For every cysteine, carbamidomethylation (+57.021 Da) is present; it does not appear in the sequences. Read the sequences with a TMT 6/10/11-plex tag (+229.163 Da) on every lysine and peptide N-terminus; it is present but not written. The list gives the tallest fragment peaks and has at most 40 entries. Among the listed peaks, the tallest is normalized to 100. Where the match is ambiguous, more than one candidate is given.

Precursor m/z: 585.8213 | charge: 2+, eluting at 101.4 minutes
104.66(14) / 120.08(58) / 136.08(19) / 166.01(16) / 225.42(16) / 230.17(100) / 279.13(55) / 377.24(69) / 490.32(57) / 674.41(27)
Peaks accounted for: y2 +PY (279.13), b1 +F (377.24), b2 +I (490.32), b4 +PS (674.41), immonium F (120.08), immonium Y (136.08), intact tag (230.17)
Interpretation: FIPSAFPY
Match confidence: 99%
Modified residues: only the fixed ones; Formula: C57[13C]4H84N9[15N]O13; Precursor error: -3.7 ppm; Source protein: Dolichyl-diphosphooligosaccharide--protein glycosyltransferase 48 kDa subunit (ddost, Q6NYS8); Location: 406-413; Protein's organism: Danio rerio; Neutral mass: 1169.628 Da; Peptide ends: one end was not made by the enzyme; Stretches of unproven order: P3-S4, A5-F6, P7-Y8

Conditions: Species sampled: Danio rerio. Zebrafish were exposed for 21 days to the aromatase inhibitor fadrozole at 0, 0.1, 1 and 10 µg/L in a fish short-term reproduction assay to link aromatase inhibition with reproductive effects. Liver and gonad proteomes of each sex were quantified by TMT-6plex, with the dose groups and replicates pooled into one multiplexed run per tissue. The sample: material: liver; time: 21 days exposure. Peptides were produced with trypsin as the protease. Instrument = Q Exactive.